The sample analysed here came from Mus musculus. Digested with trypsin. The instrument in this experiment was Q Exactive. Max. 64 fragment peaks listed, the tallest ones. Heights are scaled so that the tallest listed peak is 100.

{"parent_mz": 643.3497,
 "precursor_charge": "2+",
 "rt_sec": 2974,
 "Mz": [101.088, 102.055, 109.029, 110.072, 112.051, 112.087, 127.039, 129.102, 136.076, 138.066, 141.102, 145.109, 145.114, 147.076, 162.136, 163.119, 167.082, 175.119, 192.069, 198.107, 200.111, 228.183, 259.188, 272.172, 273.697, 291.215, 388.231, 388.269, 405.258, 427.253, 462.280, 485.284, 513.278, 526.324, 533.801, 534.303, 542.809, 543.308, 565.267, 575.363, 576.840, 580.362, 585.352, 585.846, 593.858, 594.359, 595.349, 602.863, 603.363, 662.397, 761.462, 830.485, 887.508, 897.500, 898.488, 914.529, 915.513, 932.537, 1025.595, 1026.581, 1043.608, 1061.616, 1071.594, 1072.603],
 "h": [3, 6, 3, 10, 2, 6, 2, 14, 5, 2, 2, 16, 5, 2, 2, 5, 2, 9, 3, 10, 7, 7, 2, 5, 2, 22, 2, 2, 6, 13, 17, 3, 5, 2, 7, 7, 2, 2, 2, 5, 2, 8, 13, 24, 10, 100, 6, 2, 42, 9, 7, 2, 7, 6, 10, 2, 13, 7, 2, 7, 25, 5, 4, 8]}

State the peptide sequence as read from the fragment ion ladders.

A neutral mass of 1284.685 Da follows from the precursor at m/z 643.3497 with charge 2+.

y ions: C-terminus first, starting mass water plus a proton (19.018):
y1 291.215: +272.197 = K(+144.10)
y2 405.258: +114.043 = N
y3 462.280: +57.022 = G
y4 575.363: +113.083 = L/I
y5 662.397: +87.034 = S
y6 761.462: +99.065 = V
Going from the last y ion to the whole peptide (MH+): 524.23 = a gap, left open

Putting the steps together: [gap 524.23]VSLGNK(itraq4). This is not a full sequence. L stands for leucine or isoleucine, which have the same mass.

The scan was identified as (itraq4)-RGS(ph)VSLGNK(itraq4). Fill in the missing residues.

524.23 = (itraq4)-RGS(ph) (calculated 524.223)
Calculated mass 1284.679 Da; observed 1284.685 Da.

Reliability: high
Explained peaks: imm. R-NH3 = 112.087, whole tag = 145.109, y1 = 291.215, y2-NH3 = 388.231, y2 = 405.258, b3-H3PO4 = 427.253, y3 = 462.280, b4-H3PO4 = 526.324, y4 = 575.363, parent-H3PO4++ = 594.359, y5 = 662.397, y6 = 761.462, y7-H3PO4 = 830.485, y8-H3PO4 = 887.508, b8-H3PO4 = 897.500